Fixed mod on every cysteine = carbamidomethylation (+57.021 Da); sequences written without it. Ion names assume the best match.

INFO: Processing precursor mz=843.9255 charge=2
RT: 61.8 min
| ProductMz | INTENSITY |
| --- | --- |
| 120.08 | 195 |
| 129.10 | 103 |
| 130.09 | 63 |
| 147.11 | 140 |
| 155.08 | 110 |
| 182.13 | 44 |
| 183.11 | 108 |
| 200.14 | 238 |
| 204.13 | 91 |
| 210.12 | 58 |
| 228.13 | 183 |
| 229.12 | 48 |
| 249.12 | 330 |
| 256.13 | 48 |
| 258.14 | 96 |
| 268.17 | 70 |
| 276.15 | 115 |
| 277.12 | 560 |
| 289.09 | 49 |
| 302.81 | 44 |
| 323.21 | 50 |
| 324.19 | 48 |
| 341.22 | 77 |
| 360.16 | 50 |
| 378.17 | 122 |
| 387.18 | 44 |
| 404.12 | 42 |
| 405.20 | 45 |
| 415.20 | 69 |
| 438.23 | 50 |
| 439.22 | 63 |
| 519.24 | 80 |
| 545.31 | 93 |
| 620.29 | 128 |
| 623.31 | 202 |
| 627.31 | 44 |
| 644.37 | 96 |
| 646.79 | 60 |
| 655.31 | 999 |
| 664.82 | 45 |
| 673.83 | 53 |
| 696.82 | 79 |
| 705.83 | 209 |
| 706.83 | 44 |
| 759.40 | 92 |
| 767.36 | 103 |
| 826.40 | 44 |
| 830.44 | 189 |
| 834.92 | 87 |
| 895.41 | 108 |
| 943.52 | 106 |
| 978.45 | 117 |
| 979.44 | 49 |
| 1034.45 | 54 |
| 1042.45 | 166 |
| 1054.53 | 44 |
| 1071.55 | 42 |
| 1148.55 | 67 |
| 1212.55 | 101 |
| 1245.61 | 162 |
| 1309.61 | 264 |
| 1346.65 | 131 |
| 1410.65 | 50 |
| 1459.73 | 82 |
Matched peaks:
147.11 → y1 +K
204.13 → y2 +G
545.31 → y5 +NNL
644.37 → y6 +V
759.40 → y7 +D
830.44 → y8 +A
943.52 → y9 +L
1346.65 → y12 +DCQ
673.83 → y12^2
1459.73 → y13 +I
228.13 → b2 +QV
341.22 → b3 +I
129.10 → y1-18
130.09 → y1-17
664.82 → y12-18^2
210.12 → b2-18
323.21 → b3-18
324.19 → b3-17
438.23 → b4-18
439.22 → b4-17
200.14 → a2
834.92 → parent-18^2
Best match: QVIDCQLADVNNLGK (0.99)
Theoretical neutral mass: 1685.8407 Da
Matched intensity: 28%
From protein: Cytosol aminopeptidase (Lap3, Q9CPY7)
Taxon: Mus musculus
Residues whose order the peaks leave open: Q1-V2, D4-Q6, N11-L13
Probable co-eluting peptide: FETPGIM[+15.9949]QFTNEEK, charge 2, m/z 843.89; its peaks: y2 276.15, b2 277.12, b3 378.17, y3 405.20, y4 519.24, y5 620.29, y6 767.36, y7 895.41, y8 1042.45, y11 1309.61, y12 1410.65

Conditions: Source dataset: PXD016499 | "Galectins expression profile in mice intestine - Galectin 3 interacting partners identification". The sample was sourced from Mus musculus. Recorded for this sample: strain: C57BL/6; material: jejunum enterocytes. Proteolysis: trypsin. The technique used to fragment the peptides was HCD.